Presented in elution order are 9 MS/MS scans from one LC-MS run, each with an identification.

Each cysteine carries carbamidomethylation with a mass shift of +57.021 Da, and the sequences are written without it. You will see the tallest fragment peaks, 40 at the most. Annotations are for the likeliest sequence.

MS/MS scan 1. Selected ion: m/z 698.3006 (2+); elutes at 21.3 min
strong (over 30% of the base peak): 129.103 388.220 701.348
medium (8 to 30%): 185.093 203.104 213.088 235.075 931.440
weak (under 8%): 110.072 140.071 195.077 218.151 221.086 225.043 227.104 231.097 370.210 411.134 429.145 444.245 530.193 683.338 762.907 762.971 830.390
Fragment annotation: y4 388.220, y7 701.348, y8 830.390, y9 931.440, b2 231.097, y1-H2O 129.103, y4-H2O 370.210, y7-H2O 683.338, b2-H2O 213.088, a2 203.104, internal-PS 185.093, internal-EP 227.104, internal-SM(ox) 235.075
Possible peptides: {"ETSM(ox)TEPSEPGSK": "90%"}
Elemental formula: C55H90N14O26S | Monoisotopic mass: 1394.5871 Da | Mass error: -0.4 ppm | Explained intensity: 80% | Neutral mass: 1394.587 Da | Order taken from the database: E1-T2, S3-M4, P7-E9, P10-K13

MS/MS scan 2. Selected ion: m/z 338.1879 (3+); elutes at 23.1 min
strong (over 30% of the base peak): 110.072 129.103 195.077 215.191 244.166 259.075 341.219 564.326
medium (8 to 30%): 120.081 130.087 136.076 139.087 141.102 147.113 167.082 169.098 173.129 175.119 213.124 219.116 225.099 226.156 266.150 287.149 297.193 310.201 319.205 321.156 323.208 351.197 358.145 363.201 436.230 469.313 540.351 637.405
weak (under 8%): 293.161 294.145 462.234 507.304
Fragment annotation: y1 147.113, y2 244.166, y3 341.219, y4 469.313, y5 540.351, y6 637.405, y6^2 319.205, y1-H2O 129.103, y1-NH3 130.087, y2-H2O 226.156, y3-H2O 323.208, b2-H2O 259.075, b3-H2O 358.145, internal-PAK 297.193
Possible peptides: {"EM(ox)VPAKPPK": "99%"}
Elemental formula: C45H77N11O13S | Monoisotopic mass: 1011.5423 Da | Mass error: -0.4 ppm | Explained intensity: 48% | Neutral mass: 1011.542 Da | Order taken from the database: E1-V3

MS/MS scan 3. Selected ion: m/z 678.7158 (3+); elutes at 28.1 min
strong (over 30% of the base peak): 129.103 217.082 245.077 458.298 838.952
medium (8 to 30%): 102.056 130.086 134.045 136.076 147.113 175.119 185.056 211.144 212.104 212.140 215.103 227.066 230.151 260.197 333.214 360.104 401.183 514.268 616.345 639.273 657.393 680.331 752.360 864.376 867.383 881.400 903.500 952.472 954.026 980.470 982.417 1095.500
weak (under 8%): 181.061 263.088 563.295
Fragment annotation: y1 147.113, y3 333.214, y6 657.393, y16^2 838.952, b2 230.151, y1-H2O 129.103, y1-NH3 130.086, b2-H2O 212.140, b8-NH3 903.500
Possible peptides: {"KTKPPRPDSPATTPNISVK": "90%"}
Elemental formula: C89H152N26O28 | Monoisotopic mass: 2033.1269 Da | Mass error: -0.7 ppm | Explained intensity: 31% | Neutral mass: 2033.126 Da | Order taken from the database: K1-T2, P4-T13, P14-I16, S17-V18

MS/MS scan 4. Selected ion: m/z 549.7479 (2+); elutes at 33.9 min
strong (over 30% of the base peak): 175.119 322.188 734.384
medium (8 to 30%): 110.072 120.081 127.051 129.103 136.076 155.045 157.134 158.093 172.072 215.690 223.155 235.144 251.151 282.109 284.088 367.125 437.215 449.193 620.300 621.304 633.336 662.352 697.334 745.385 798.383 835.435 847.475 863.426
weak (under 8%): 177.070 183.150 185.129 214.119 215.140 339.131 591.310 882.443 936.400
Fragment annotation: y1 175.119, y2 322.188, y3 437.215, y5 697.334, y6 798.383, b2 172.072, y1-NH3 158.093, y5-CH4SO 633.336, y6-CH4SO 734.384, y7-CH4SO 863.426, b2-NH3 155.045, b3-NH3 284.088, immonium F 120.081
Possible peptides: {"GNETM(ox)LDFR": "99%"}
Elemental formula: C45H71N13O17S | Monoisotopic mass: 1097.4812 Da | Mass error: +0.1 ppm | Explained intensity: 55% | Neutral mass: 1097.481 Da | Order taken from the database: G1-N2, M5-L6

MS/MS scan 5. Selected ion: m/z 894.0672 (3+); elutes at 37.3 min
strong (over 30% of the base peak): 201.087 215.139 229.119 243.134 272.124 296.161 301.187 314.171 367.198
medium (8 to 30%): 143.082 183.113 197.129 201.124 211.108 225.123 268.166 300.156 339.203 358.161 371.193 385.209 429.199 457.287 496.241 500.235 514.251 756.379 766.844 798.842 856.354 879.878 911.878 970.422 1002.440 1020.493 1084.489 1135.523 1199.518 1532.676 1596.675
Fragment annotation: y3 301.187, y4 457.287, y9 1084.489, y10 1199.518, y14^2 798.842, y15^2 856.354, b2 243.134, b3 314.171, b4 385.209, b5 514.251, y9-CH4SO 1020.493, y10-CH4SO 1135.523, y14-CH4SO 1532.676, y14-CH4SO^2 766.844, y16-NH3^2 911.878, b2-H2O 225.123, b3-H2O 296.161, b4-H2O 367.198, b5-H2O 496.241, a2 215.139, internal-AA 143.082, internal-AE 201.087, internal-EV-CO 201.124, internal-EV-H2O 211.108, internal-EV 229.119, internal-AAE 272.124, internal-AEV 300.156, internal-EVE 358.161, internal-AAEV 371.193, internal-AEVE 429.199
Possible peptides: {"ELAAEVEVQDGPNEDGEM(ox)FM(ox)RPGK": "90%"}
Elemental formula: C111H174N30O43S2 | Monoisotopic mass: 2679.1792 Da | Mass error: +0.2 ppm | Explained intensity: 84% | Neutral mass: 2679.180 Da | Order taken from the database: E1-L2, V6-Q9, G11-E14, G16-M20, P22-K24

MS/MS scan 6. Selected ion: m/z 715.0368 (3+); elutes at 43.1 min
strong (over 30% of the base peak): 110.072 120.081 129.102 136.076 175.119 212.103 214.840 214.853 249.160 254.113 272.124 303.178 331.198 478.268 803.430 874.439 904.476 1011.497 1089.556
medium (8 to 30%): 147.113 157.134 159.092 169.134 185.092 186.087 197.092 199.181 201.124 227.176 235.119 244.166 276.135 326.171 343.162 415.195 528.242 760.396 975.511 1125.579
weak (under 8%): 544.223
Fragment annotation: y1 175.119, y2 303.178, y6 760.396, y7 874.439, y8 1011.497, a2 249.160, immonium H 110.072, immonium Y 136.076
Possible peptides: {"LYPNM(ox)TAVLLHNTQLDQR": "90%"}
Elemental formula: C93H151N27O29S | Monoisotopic mass: 2142.0892 Da | Mass error: -0.3 ppm | Explained intensity: 32% | Neutral mass: 2142.089 Da | Order taken from the database: L1-L10, T13-D16

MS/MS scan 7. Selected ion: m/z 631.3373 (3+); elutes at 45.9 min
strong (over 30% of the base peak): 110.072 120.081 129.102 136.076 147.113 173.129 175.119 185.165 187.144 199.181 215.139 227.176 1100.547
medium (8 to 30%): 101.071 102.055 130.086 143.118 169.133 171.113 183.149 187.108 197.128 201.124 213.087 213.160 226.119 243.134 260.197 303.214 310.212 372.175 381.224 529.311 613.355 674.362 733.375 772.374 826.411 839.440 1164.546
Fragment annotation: y1 175.119, y6 826.411, y10 1164.546, b2 227.176, y10-CH4SO 1100.547, b3-H2O 310.212, a2 199.181, immonium H 110.072, immonium Y 136.076
Possible peptides: {"ILTISTVGGSHYLLM(ox)DR": "90%"}
Elemental formula: C83H138N22O26S | Monoisotopic mass: 1890.9873 Da | Mass error: +1.4 ppm | Explained intensity: 31% | Neutral mass: 1890.990 Da | Order taken from the database: T3-V7, G8-H11, Y12-D16

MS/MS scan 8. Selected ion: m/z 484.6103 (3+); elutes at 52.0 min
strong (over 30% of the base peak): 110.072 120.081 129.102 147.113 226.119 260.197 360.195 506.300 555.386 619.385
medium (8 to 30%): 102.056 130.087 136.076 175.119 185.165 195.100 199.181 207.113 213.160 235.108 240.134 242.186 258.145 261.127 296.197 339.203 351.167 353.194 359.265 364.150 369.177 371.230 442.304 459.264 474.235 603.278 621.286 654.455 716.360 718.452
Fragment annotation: y1 147.113, y2 260.197, y3 359.265, y4 506.300, y5 619.385, y6 718.452, b2 258.145, b5 621.286, y1-H2O 129.102, y1-NH3 130.087, y2-H2O 242.186, y4-CH4SO 442.304, y5-CH4SO 555.386, y6-CH4SO 654.455, b2-H2O 240.134, b4-H2O 474.235, b5-H2O 603.278, b6-H2O 716.360, a1 102.056, internal-IV-CO 185.165, internal-SF-CO 207.113, internal-IV 213.160, internal-SF 235.108, internal-IM(ox) 261.127, internal-VIM(ox) 360.195, internal-SFE 364.150, internal-VIM(ox)V 459.264, immonium F 120.081
Possible peptides: {"EKSFEIVIM(ox)VLK": "99%"}
Elemental formula: C67H114N14O19S | Monoisotopic mass: 1450.8105 Da | Mass error: -1.0 ppm | Explained intensity: 75% | Neutral mass: 1450.809 Da | Order taken from the database: E1-K2, S3-E5

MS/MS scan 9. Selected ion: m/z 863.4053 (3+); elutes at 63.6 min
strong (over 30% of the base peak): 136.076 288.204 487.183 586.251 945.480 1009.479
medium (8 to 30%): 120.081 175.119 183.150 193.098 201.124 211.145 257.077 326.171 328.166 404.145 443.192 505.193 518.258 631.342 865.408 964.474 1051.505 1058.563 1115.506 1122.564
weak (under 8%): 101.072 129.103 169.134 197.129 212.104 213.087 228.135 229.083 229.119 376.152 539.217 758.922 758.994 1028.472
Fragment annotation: y1 175.119, y2 288.204, y4 518.258, y5 631.342, y7 865.408, y8 1028.472, y9 1115.506, y8-CH4SO 964.474, y9-CH4SO 1051.505, a2 193.098, internal-PID 326.171, internal-LM(ox)D 376.152, internal-YLM(ox)D 539.217, immonium Y 136.076
Possible peptides: {"GYPIDLYYLM(ox)DLSYSM(ox)LDDLR": "90%"}
Elemental formula: C117H174N24O38S2 | Monoisotopic mass: 2587.1862 Da | Mass error: +3.0 ppm | Explained intensity: 26% | Neutral mass: 2587.194 Da | Order taken from the database: G1-L12, S15-M16

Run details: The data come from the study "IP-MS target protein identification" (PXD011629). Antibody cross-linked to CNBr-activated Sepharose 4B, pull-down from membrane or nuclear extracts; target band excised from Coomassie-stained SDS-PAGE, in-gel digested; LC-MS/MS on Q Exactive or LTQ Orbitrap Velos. The sample: material: SDS-PAGE gel band of immunoprecipitate; treatment: immunoprecipitation with monoclonal antibody; extract: antibody pull-down, in-gel digest. Enzyme: trypsin. Fragmentation type: HCD.